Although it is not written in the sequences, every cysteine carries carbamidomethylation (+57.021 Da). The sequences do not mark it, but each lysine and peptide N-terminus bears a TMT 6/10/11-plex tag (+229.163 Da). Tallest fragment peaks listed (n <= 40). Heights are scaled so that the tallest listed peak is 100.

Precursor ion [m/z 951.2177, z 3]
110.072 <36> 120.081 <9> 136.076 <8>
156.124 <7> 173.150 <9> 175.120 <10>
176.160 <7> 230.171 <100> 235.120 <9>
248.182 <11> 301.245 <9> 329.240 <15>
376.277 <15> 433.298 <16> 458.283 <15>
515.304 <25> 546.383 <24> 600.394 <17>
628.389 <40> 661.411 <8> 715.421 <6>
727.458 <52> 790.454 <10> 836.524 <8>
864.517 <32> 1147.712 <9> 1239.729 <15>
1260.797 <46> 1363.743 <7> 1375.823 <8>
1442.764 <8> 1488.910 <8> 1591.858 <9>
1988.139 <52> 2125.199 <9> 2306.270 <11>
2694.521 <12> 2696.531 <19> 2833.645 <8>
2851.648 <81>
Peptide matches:
#1 VEGIVHPTTAEIDLKEDIGK, 99%
PTMs: only the fixed ones | Monoisotopic mass: 2850.6311 Da | Share of listed intensity explained: 85% | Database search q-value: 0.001 | Protein match: Core histone macro-H2A.2 (MACROH2A2, Q9P0M6) | Position in protein: 212-231 | Organism: Homo sapiens | Order taken from the database: P7-E11
Annotation: imm. H 110.072 | tag ion 230.171 | internal HP 235.120 | a1 301.245 | b1 329.240 | y1 376.277 | y2 433.298 | b2 458.283 | b3 515.304 | y3 546.383 | a4 600.394 | b4 628.389 | y4 661.411 | internal DLKE 715.421 | b5 727.458 | y5 790.454 | a6 836.524 | b6 864.517 | y6 1147.712 | y7 1260.797 | b11 1363.743 | y8 1375.823 | y9 1488.910 | b13 1591.858 | y14 1988.139 | y15 2125.199 | b17 2306.270 | precursor 2851.648

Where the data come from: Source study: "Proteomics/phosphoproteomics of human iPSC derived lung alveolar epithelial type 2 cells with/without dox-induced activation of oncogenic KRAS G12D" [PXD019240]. Biological source: Homo sapiens. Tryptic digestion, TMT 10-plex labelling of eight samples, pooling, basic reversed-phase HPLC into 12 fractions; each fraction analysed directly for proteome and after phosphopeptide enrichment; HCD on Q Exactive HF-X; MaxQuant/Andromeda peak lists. Recorded for this sample: strain: iPSC line with NKX2-1 GFP and SFTPC tdTomato reporters; material: iPSC-derived alveolar epithelial type 2 cells; genotype: doxycycline-inducible KRAS G12D in AAVS1; extract: whole proteome; tmt mix: doxycycline vs vehicle. enzyme=trypsin. For these measurements the instrument was Q Exactive HF-X. The software merged each recognised isotope cluster into one peak at charge 1.